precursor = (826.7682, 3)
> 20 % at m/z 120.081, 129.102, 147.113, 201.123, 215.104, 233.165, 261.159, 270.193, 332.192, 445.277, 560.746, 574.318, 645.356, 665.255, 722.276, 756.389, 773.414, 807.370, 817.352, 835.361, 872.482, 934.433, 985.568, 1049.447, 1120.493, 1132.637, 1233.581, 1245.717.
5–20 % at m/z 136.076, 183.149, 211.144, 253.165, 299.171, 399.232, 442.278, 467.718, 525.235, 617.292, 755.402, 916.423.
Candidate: LREC[+47.9847]DGLVDALIFIVQAEIGQK, probable
Mods: trioxidation on C4 | Matched intensity: 93% | Measured neutral mass: 2477.283 Da
Peak labels:
- immonium F, 120.081
- y(1)-H2O, 129.102
- y(1), 147.113
- internal VD, 215.104
- internal IF-CO, 233.165
- b(2)-NH3, 253.165
- internal IF, 261.159
- b(2), 270.193
- internal VQA, 299.171
- y(3), 332.192
- b(3), 399.232
- y(4), 445.277
- b(8)++, 467.718
- b(9)++, 525.235
- b(10)++, 560.746
- y(5), 574.318
- b(11)++, 617.292
- y(6), 645.356
- b(5), 665.255
- b(6), 722.276
- y(7)-H2O, 755.402
- y(7)-NH3, 756.389
- y(7), 773.414
- a(7), 807.370
- b(7)-H2O, 817.352
- b(7), 835.361
- y(8), 872.482
- b(8)-H2O, 916.423
- b(8), 934.433
- y(9), 985.568
- b(9), 1049.447
- b(10), 1120.493
- y(10), 1132.637
- b(11), 1233.581
- y(11), 1245.717

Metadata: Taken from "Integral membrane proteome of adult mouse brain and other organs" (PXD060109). Sampled organism(s): Mus musculus. Sample details: genotype: wild type; material: intestine; extract: integral membrane fraction (carbonate-extracted); time: adult. For digestion, trypsin was used.